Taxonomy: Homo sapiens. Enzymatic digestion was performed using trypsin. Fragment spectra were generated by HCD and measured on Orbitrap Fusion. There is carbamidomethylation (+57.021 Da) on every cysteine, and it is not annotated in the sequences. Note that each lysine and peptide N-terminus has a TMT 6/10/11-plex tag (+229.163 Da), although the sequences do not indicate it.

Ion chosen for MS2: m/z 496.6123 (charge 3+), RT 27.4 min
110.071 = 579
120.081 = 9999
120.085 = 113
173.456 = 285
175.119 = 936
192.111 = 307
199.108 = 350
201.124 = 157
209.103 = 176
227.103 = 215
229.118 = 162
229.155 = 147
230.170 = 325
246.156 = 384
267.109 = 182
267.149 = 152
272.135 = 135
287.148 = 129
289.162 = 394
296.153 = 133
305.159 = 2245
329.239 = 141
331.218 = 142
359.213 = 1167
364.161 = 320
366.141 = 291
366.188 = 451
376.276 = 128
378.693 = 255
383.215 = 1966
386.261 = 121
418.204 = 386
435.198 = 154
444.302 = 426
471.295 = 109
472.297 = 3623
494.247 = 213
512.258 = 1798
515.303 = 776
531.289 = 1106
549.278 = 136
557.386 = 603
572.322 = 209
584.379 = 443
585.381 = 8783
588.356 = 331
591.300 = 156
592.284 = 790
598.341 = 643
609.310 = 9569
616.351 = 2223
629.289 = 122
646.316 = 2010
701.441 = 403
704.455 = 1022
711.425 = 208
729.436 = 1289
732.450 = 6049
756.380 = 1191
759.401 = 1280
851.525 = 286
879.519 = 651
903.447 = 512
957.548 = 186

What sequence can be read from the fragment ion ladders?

Since the precursor at m/z 496.6123 has charge 3+, its neutral mass is 1486.815 Da.

We read the y series from the C-terminus, starting from water plus a proton (19.018):
y1 175.119: +156.101 = R
y2 246.156: +71.037 = A
y3 383.215: +137.059 = H
y4 512.258: +129.043 = E
y5 609.310: +97.052 = P
y6 756.380: +147.070 = F
y7 903.447: +147.067 = F
MH+ - last y ion: 584.38 = an unread stretch

b series, read from the N-terminus, starting from a proton (1.007):
b1 359.213: +358.206 = E with the terminal +229.16
b2 472.297: +113.084 = L/I
b3 585.381: +113.084 = L/I
b4 732.450: +147.069 = F
b5 879.519: +147.069 = F

Peptide match ELLFFPEHAR; calc. mass 1486.814 Da. The ladders do not distinguish L from I.

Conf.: 99%
Peak annotations:
110.071,Imm-H
120.081,Imm-F
175.119,y1
192.111,y3++
199.108,internal-PE-CO
209.103,internal-HA
227.103,internal-PE
230.170,whole tag
246.156,y2
267.109,internal-EH
296.153,y5-H2O++
305.159,y5++
331.218,a1
359.213,b1
364.161,internal-PEH
366.188,y3-NH3
378.693,y6++
383.215,y3
435.198,internal-PEHA
444.302,a2
472.297,b2
494.247,y4-H2O
512.258,y4
557.386,a3
585.381,b3
591.300,y5-H2O
592.284,y5-NH3
609.310,y5
704.455,a4
732.450,b4
756.380,y6
851.525,a5
879.519,b5
903.447,y7